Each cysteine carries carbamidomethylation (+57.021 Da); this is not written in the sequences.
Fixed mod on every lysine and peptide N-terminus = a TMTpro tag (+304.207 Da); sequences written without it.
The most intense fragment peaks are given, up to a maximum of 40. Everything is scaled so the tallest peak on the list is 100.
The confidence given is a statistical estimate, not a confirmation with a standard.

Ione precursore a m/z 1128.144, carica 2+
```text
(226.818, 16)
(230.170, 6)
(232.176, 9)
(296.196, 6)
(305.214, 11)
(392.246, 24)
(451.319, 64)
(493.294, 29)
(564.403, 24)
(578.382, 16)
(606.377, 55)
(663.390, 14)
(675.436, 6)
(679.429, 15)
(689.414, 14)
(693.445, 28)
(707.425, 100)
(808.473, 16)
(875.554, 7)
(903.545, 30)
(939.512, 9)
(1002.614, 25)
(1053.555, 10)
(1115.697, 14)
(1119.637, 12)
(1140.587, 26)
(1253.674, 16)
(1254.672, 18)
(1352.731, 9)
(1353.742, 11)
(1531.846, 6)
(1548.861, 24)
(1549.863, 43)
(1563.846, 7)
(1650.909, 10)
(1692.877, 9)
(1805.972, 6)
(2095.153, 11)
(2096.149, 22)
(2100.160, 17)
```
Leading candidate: STLTPVVISNMDEIK
Posterior probability: 0.99
Modifications: only the fixed ones
Monoisotopic mass: 2254.2740 Da
Bonds covered: 13 of 14
Precursor neutral mass: 2254.273 Da
Order taken from the database: P5-V6
Ion assignments:
```text
(226.818, 16) (?)
(230.170, 6) (?)
(232.176, 9) (?)
(296.196, 6) (PVV internal)
(305.214, 11) (cleaved tag)
(392.246, 24) (b1)
(451.319, 64) (y1)
(493.294, 29) (b2)
(564.403, 24) (y2)
(578.382, 16) (a3)
(606.377, 55) (b3)
(663.390, 14) (?)
(675.436, 6) (y3-H2O)
(679.429, 15) (a4)
(689.414, 14) (b4-H2O)
(693.445, 28) (y3)
(707.425, 100) (b4)
(808.473, 16) (y4)
(875.554, 7) (a6)
(903.545, 30) (b6)
(939.512, 9) (y5)
(1002.614, 25) (b7)
(1053.555, 10) (y6)
(1115.697, 14) (b8)
(1119.637, 12) (p-NH3++)
(1140.587, 26) (y7)
(1253.674, 16) (y8)
(1254.672, 18) (y8 13C)
(1352.731, 9) (y9)
(1353.742, 11) (y9 13C)
(1531.846, 6) (y11-NH3)
(1548.861, 24) (y11)
(1549.863, 43) (y11 13C)
(1563.846, 7) (?)
(1650.909, 10) (?)
(1692.877, 9) (?)
(1805.972, 6) (?)
(2095.153, 11) (?)
(2096.149, 22) (?)
(2100.160, 17) (?)
```

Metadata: Proteins were proteolysed with trypsin. Acquisition instrument: Orbitrap Fusion Lumos.